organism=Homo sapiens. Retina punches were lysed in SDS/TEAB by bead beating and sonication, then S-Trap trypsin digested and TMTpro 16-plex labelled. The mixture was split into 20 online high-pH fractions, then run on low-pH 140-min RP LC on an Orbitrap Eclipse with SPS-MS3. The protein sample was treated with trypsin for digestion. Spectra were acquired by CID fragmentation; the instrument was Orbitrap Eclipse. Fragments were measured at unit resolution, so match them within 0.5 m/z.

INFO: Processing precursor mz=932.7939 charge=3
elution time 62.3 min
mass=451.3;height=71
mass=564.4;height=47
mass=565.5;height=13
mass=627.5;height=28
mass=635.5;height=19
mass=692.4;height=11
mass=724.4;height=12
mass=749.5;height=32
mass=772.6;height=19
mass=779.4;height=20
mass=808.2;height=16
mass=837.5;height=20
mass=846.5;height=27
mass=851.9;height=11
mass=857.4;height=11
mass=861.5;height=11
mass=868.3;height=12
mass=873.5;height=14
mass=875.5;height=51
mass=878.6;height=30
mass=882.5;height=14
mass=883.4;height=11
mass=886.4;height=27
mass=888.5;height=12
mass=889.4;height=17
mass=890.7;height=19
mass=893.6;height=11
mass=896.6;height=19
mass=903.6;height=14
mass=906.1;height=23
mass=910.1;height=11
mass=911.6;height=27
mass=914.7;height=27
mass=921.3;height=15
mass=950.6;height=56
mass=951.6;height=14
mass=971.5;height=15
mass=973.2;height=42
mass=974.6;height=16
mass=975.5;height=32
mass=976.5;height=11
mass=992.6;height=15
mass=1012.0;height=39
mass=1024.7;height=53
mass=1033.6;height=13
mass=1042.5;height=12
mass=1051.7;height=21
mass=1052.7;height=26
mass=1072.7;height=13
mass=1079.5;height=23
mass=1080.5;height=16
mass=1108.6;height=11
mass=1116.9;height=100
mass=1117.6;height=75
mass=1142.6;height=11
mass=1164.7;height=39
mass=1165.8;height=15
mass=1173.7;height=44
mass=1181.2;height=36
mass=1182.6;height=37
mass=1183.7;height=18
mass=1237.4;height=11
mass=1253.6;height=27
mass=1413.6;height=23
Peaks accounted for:
ion	m/z
y1 +K[TMTpro]	451.3
y2 +L	564.4
y3 +A	635.5
y4 +N	749.5
y5 +E	878.6
y6 +N	992.6
y7 +S	1079.5
y10(2+) +GSC[Carbamidomethyl]	692.4
y11(2+) +C[Carbamidomethyl]	772.6
y12(2+) +A	808.2
y13(2+) +M	873.5
b4	724.4
b5 +L	837.5
b6 +I	950.6
b7 +T	1051.7
b8 +M	1182.6
b9 +A	1253.6
b10 +C[Carbamidomethyl]	1413.6
b12(2+) +GS	779.4
b16(2+)	1024.7
b18(2+) +NA	1116.9
b19(2+) +L	1173.7
y5-NH3	861.5
y6-H2O	974.6
y6-NH3	975.5
b7-H2O	1033.6
b19-H2O(2+) or b8-H2O	1164.7
y2 M+1	565.5
b6 M+1	951.6
y6-NH3 M+1	976.5
y7 M+1	1080.5
b8 M+1	1183.7
Suggested sequence: [TMTpro]-GM[Oxidation]SQLITMAC[Carbamidomethyl]GSC[Carbamidomethyl]SNENALK[TMTpro]
Confidence in the match: 99%
Formula: C101[13C]14H196N28[15N]4O39S4
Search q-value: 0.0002
Protein: 4-aminobutyrate aminotransferase, mitochondrial (ABAT, P80404)
Protein's organism: Homo sapiens